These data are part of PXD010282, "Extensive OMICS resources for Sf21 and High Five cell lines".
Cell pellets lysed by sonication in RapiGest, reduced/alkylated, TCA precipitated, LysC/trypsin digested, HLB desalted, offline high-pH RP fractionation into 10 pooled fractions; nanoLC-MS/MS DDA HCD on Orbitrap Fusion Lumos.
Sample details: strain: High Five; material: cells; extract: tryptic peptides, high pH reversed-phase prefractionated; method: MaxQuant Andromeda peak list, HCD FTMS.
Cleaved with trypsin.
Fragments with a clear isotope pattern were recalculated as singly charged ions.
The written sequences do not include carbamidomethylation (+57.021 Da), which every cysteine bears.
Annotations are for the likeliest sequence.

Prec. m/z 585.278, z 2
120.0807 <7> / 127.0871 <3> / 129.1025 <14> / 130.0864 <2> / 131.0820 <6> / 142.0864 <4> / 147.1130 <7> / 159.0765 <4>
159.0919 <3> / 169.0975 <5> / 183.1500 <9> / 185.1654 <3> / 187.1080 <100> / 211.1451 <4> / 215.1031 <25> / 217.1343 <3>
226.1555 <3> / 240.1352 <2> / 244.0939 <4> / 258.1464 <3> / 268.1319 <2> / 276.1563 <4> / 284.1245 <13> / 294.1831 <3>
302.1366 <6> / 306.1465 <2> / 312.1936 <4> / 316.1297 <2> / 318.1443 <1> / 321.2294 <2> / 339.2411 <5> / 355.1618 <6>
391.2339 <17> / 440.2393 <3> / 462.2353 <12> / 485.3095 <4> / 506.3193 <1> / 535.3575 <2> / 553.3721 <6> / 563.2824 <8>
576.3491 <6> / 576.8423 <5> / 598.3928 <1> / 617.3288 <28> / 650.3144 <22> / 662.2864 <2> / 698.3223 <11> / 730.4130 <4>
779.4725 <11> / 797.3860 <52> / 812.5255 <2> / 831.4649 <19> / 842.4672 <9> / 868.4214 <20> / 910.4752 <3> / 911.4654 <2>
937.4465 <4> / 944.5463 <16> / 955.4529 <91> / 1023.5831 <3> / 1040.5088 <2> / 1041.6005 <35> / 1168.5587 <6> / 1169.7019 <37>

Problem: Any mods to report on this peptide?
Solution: Negative.

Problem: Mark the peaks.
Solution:
147.1130 y1+
276.1563 y2+
462.2353 y3+
563.2824 y4+
650.3144 y5+
797.3860 y6+
868.4214 y7+
955.4529 y8+
215.1031 b2+
302.1366 b3+
129.1025 y1-H2O+
130.0864 y1-NH3+
258.1464 y2-H2O+
937.4465 y8-H2O+
284.1245 b3-H2O+
355.1618 b4-H2O+
187.1080 a2+
131.0820 internal-SA-CO
159.0765 internal-SA
306.1465 internal-SAF
316.1297 internal-WE
120.0807 imm. F
159.0919 imm. W

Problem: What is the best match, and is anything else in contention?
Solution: DVSAFSTWEK (near certain, 99%)

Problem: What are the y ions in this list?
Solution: y1, y2, y3, y4, y5, y6, y7 and y8.

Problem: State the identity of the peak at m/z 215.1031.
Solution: m/z 215.1031 is identified as b2+, representing the first 2 residues (DV), charge 1+.

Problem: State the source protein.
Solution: Transcription elongation regulator 1 (LOC118278570, A0A9R0E6I0, Spodoptera frugiperda), residues 784 to 793 (other genes whose proteins hold it: 3).

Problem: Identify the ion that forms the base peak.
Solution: Identity of m/z 187.1080: a2+ - the first 2 residues (DV), charge 1+, minus CO.